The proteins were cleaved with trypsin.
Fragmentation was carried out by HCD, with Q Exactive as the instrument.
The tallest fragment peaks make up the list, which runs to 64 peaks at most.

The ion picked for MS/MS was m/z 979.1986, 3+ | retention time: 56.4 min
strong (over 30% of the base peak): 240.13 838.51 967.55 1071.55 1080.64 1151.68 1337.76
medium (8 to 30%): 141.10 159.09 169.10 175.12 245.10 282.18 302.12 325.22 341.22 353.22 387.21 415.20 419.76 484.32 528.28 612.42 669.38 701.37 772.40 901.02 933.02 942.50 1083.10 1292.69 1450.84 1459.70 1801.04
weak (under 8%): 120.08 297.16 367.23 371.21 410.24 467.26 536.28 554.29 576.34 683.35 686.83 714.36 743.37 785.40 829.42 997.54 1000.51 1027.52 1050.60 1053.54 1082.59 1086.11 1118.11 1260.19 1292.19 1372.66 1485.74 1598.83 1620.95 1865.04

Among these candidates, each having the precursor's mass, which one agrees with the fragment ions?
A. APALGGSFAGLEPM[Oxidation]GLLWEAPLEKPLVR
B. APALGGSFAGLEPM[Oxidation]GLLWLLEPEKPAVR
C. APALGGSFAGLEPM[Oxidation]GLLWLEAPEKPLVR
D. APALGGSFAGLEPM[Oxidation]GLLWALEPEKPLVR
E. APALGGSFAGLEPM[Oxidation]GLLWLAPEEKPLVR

D, namely APALGGSFAGLEPM[Oxidation]GLLWALEPEKPLVR. b and y ion matches: 29 for A, 27 for B, 31 for C, 33 for D and 30 for E.

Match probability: 90%
Not ruled out: PAALGGSFAGLEPM[Oxidation]GLLWALEPEKPLVR (5%)
Fragment matches (first sequence):
- imm F, 120.08
- a2, 141.10
- imm W, 159.09
- b2, 169.10
- y1, 175.12
- b3, 240.13
- PM[Oxidation] internal, 245.10
- PAL internal, 282.18
- PM[Oxidation]G internal, 302.12
- a4, 325.22
- b4, 353.22
- LWA internal, 371.21
- b5, 410.24
- PM[Oxidation]GL internal, 415.20
- y7^2, 419.76
- b6, 467.26
- y4, 484.32
- PM[Oxidation]GLL internal, 528.28
- b7-18, 536.28
- b7, 554.29
- y10^2, 576.34
- y5, 612.42
- y11^2, 669.38
- b8-18, 683.35
- b8, 701.37
- PM[Oxidation]GLLW internal, 714.36
- b9, 772.40
- b10, 829.42
- y7, 838.51
- y16-64^2, 901.02
- y16^2, 933.02
- b11, 942.50
- y8, 967.55
- y17^2, 997.54
- y19-64^2, 1050.60
- b12-18, 1053.54
- b12, 1071.55
- y9, 1080.64
- y19^2, 1082.59
- y19^2 M+1, 1083.10
- y20-64^2, 1086.11
- y20^2, 1118.11
- y10, 1151.68
- y24-64^2, 1260.19
- y24^2, 1292.19
- y24^2 M+1, 1292.69
- y11, 1337.76
- b15, 1372.66
- y12, 1450.84
- b16, 1485.74
- b17, 1598.83
- y14, 1620.95
- y16-64, 1801.04
- y16, 1865.04